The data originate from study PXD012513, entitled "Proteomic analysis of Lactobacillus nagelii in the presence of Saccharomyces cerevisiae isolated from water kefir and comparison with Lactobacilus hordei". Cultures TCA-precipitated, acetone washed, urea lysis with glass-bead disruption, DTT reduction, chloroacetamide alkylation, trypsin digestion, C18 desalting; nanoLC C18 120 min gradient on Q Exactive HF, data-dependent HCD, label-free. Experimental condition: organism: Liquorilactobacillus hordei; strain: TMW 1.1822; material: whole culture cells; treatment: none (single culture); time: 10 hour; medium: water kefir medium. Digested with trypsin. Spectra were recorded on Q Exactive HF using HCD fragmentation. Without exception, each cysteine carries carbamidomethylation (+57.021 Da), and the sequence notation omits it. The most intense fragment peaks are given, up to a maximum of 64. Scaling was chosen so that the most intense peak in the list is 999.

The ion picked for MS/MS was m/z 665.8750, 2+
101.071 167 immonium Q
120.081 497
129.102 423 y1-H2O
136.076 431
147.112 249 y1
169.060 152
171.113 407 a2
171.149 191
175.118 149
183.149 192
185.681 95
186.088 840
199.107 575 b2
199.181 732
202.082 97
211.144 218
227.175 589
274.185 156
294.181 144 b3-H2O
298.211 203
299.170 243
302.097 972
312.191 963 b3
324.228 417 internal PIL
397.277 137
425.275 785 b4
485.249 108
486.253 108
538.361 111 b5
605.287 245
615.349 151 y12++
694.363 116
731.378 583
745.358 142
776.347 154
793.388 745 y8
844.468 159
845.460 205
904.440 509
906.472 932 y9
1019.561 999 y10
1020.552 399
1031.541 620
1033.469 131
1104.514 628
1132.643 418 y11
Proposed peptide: TPILIQTSMGAAK (very high)
Elemental formula: C58H103N15O18S; Theoretical neutral mass: 1329.7326 Da; Protein match: Fructose-1,6-bisphosphate aldolase, class II (BSQ49_08535, A0A3Q8CKL4); Residues: 43-55; Organism: Liquorilactobacillus hordei; Precursor neutral mass: 1329.735 Da